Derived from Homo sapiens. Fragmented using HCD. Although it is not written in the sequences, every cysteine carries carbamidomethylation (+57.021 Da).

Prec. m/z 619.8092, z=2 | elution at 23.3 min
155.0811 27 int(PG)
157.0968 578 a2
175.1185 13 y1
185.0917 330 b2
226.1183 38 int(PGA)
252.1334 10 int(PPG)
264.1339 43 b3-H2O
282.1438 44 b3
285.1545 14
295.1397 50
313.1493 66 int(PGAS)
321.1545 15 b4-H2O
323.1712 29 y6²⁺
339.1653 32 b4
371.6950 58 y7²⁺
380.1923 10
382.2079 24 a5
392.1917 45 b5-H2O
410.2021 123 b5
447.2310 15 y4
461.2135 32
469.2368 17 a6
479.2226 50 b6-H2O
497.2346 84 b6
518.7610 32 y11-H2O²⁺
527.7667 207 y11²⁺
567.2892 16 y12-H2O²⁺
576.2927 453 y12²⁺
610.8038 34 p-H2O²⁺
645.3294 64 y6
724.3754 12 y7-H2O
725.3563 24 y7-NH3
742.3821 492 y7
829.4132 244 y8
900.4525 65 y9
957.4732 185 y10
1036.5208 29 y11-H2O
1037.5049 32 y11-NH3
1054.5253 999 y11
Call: SPPGASPPTGTNR (prob. 99%)
Formula: C51H83N17O19
Precursor error: -1.0 ppm
Explained intensity: 98%
Bonds covered: 9 of 12
Protein: Serine/threonine-protein kinase PAK 6 (PAK6, Q9NQU5)
Residues: 202-214
Precursor neutral mass: 1237.604 Da
Stretches of unproven order: P8-T9, G10-N12